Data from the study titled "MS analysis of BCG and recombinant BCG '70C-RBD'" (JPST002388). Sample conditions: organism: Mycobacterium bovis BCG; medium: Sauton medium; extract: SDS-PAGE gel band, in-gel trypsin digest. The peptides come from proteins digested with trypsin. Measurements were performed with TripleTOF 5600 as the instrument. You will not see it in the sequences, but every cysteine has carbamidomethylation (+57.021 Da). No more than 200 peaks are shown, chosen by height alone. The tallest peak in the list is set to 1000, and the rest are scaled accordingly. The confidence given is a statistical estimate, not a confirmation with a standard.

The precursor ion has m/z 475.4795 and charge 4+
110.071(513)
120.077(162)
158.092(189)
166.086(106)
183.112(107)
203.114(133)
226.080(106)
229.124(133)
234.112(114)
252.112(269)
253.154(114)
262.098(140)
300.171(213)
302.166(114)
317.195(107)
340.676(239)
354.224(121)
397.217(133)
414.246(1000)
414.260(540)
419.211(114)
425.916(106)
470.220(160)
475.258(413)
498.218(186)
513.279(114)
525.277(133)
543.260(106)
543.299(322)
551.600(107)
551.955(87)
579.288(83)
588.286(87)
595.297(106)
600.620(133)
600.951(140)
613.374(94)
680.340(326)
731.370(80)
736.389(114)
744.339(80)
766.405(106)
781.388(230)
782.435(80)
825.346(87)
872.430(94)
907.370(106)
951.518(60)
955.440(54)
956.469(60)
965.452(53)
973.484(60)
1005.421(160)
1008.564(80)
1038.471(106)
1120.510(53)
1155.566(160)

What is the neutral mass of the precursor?
1897.889 Da, calculated as (m/z − 1.00728) × 4.

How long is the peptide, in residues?
Peptide length = 17 residues.

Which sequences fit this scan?
VM(ox)NHVM(ox)FGGLTHEPAAR, very high, 99%

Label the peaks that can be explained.
H immonium 110.071, y1-NH3+ 158.092, b2-CH4SO+ 183.112, y2-NH3+ 229.124, int. NH 252.112, y3-NH3+ 300.171, y3+ 317.195, y6++ 340.676, y4-NH3+ 397.217, y4+ 414.246, a4+ 470.220, b4+ 498.218, y5-H2O+ 525.277, y5+ 543.299, y15+++ 551.600, b5-H2O+ 579.288, y16+++ 600.620, y16+++ M+1 600.951, y6+ 680.340, b6+ 744.339, y7+ 781.388, y9+ 951.518, b9+ 1005.421, y11+ 1155.566

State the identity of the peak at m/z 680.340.
m/z: 680.340 | Ion: y6+ | Description: the last 6 residues (HEPAAR), charge 1+